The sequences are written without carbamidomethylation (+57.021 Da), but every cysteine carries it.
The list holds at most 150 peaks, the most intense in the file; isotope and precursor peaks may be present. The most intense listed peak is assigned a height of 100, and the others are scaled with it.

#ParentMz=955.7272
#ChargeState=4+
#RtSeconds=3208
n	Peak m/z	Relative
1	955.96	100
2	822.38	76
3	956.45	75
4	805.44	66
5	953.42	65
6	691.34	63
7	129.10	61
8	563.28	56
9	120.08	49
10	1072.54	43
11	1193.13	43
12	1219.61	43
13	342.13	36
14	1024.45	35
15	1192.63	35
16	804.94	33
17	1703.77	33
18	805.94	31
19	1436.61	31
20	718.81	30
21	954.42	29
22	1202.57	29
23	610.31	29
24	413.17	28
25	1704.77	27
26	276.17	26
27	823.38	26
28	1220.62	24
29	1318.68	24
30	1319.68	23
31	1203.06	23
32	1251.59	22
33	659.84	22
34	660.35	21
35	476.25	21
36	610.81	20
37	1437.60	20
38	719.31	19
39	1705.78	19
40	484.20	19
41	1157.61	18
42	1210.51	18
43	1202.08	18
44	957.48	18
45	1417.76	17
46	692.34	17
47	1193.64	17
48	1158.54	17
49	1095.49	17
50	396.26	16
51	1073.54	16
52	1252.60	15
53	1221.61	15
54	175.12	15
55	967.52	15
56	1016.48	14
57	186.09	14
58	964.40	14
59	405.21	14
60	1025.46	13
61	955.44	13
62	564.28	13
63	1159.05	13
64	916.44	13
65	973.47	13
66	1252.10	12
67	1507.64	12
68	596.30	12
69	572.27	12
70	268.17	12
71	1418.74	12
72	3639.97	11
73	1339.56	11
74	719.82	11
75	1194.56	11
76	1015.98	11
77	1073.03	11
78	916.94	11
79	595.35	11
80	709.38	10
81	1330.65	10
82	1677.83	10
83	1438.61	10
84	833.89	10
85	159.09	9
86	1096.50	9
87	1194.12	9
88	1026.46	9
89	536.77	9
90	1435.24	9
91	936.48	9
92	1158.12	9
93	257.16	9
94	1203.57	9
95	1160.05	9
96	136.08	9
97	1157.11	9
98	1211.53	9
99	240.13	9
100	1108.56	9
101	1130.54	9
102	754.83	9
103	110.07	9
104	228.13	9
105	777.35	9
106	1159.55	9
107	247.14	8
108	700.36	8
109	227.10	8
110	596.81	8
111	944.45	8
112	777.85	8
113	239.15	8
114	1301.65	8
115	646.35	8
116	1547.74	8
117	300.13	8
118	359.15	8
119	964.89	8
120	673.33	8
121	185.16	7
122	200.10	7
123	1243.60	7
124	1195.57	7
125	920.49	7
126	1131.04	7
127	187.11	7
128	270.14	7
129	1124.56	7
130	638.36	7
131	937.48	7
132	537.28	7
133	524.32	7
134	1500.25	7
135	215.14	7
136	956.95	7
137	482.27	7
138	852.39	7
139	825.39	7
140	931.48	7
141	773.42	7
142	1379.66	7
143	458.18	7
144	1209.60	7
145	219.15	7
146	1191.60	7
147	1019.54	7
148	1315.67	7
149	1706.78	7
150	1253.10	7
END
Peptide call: GQNPIKYGDVFVVSGDLAQKPVAPEDAAMMQSAETR [strong, 90%]
Calculated monoisotopic mass: 3818.8608 Da
Error: +5.0 ppm
Share of listed intensity explained: 66%
Bond coverage: 26 of 35
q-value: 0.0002
Neutral mass: 3818.880 Da
Residues whose order the peaks leave open: G1-Q2, P4-K6, Y7-D9, G15-L17, A18-Q19, P21-V22
Peaks accounted for: immonium F at 120.08, immonium Y at 136.08, y(1) at 175.12, b(2) at 186.09, int(VS) at 187.11, int(AQ) at 200.10, int(VF-28) at 219.15, int(PE) at 227.10, int(VF) at 247.14, int(QK) at 257.16, int(PVA) at 268.17, y(2) at 276.17, b(3) at 300.13, int(PED) at 342.13, int(VSGD) at 359.15, int(KPVA) at 396.26, y(3) at 405.21, int(APED) at 413.17, y(4) at 476.25, int(PEDAA) at 484.20, b(10)(2+) at 536.77, b(10)(2+) M+1 at 537.28, y(5) at 563.28, y(5) M+1 at 564.28, b(11)(2+) at 610.31, b(11)(2+) M+1 at 610.81, b(6) at 638.36, b(12)(2+) at 659.84, b(12)(2+) M+1 at 660.35, y(6)-18 at 673.33, y(6) at 691.34, y(6) M+1 at 692.34, b(13)-18(2+) at 700.36, b(13)(2+) at 709.38, y(13)(2+) at 718.81, y(13)(2+) M+1 at 719.31, y(13)(2+) M+2 at 719.82, y(7) at 822.38, y(7) M+1 at 823.38, y(16)(2+) at 852.39, y(17)(2+) at 916.44, y(17)(2+) M+1 at 916.94, y(8) at 953.42, y(8) M+1 at 954.42, b(9) at 973.47, y(19)(2+) at 1015.98, y(19)(2+) M+1 at 1016.48, y(9) at 1024.45, y(9) M+1 at 1025.46, y(9) M+2 at 1026.46, b(10) at 1072.54, b(10) M+1 at 1073.54, y(10) at 1095.49, y(10) M+1 at 1096.50, b(22)(2+) at 1157.11, b(22)(2+) M+1 at 1157.61, y(22)(2+) at 1158.54, y(22)(2+) M+1 at 1159.05, y(22)(2+) M+2 at 1159.55, y(22)(2+) M+3 at 1160.05, b(23)(2+) at 1192.63, b(23)(2+) M+1 at 1193.13, b(23)(2+) M+2 at 1193.64, y(23)(2+) at 1202.08, b(11)-17 at 1202.57, b(11)-17 M+1 at 1203.57, y(11) at 1210.51, b(11) at 1219.61, b(11) M+1 at 1220.62, b(11) M+2 at 1221.61, y(24)(2+) at 1251.59, y(24)(2+) M+1 at 1252.10, y(24)(2+) M+2 at 1252.60, y(24)(2+) M+3 at 1253.10, b(12)-17 at 1301.65, b(12) at 1318.68, b(12) M+1 at 1319.68, y(12) at 1339.56, b(13) at 1417.76, y(13) at 1436.61, y(13) M+1 at 1437.60, y(13) M+2 at 1438.61, y(14) at 1507.64, y(16) at 1703.77, y(16) M+1 at 1704.77, y(16) M+2 at 1705.78, y(16) M+3 at 1706.78

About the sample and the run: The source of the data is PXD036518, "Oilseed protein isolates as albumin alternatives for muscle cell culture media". Sample conditions: organism: Glycine max; material: soybean protein isolate; extract: alkaline extraction, acid precipitation, soluble at pH 7.2, ultrafiltration 3 kDa. The proteins were cleaved with trypsin. Instrument: Orbitrap Exploris 480; fragmentation: HCD.